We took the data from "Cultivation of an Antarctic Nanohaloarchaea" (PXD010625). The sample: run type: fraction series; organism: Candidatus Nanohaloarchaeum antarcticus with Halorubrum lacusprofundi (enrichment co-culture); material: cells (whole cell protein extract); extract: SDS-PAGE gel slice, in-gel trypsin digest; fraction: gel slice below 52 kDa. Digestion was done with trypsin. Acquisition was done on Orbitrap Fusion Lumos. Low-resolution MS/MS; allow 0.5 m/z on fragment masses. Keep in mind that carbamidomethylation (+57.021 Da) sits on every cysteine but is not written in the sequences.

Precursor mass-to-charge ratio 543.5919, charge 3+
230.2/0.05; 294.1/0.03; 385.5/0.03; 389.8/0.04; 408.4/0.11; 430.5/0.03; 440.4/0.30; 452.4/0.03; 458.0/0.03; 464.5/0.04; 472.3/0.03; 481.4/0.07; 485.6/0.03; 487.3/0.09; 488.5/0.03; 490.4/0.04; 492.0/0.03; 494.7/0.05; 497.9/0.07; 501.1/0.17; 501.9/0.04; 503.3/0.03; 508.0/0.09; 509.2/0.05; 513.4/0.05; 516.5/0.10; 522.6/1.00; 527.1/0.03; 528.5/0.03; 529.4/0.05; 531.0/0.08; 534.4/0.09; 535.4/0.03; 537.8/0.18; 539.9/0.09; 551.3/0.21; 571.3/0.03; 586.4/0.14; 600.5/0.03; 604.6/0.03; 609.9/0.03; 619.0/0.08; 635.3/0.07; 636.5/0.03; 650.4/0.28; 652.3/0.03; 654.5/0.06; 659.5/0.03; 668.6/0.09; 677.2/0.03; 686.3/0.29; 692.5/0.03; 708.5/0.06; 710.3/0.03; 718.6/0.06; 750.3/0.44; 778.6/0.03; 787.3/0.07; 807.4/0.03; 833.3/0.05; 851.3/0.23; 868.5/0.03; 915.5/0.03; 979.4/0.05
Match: SRM(+15.99)EDDTKVSAVM(+15.99)K [0.99]
Precursor error: -0.4 ppm
Share of listed intensity explained: 40%
Measured neutral mass: 1627.754 Da
Peak identities: 294.1 y(2); 551.3 y(5); 650.4 y(6); 778.6 y(7); 389.8 y(7)++; 440.4 y(8)++; 497.9 y(9)++; 635.3 b(5); 750.3 b(6); 851.3 b(7); 979.4 b(8); 490.4 b(8)++; 539.9 b(9)++; 668.6 b(12)++; 534.4 y(5)-NH3; 833.3 b(7)-H2O; 537.8 precursor-H2O+++; 535.4 y(5)-NH3 M+1; 636.5 b(5) M+1